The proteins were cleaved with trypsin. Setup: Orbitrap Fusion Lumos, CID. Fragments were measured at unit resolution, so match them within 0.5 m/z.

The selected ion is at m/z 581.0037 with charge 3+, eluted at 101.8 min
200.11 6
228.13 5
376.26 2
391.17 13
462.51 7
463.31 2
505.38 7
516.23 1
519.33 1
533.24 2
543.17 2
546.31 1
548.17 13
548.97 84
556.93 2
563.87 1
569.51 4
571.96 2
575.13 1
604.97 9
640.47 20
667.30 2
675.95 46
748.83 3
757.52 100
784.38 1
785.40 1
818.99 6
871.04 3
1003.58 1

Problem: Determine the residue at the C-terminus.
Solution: K = lysine.

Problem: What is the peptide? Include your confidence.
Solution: NLYAANGIGAVLAHK(+229.16)
Confidence in the match: 99%
Other candidates: nothing close

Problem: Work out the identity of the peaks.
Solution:
200.11 → a2
228.13 → b2
376.26 → y1
391.17 → b3
533.24 → b5
548.17 → y9++
604.97 → y10++
640.47 → y11++
675.95 → y12++
757.52 → y13++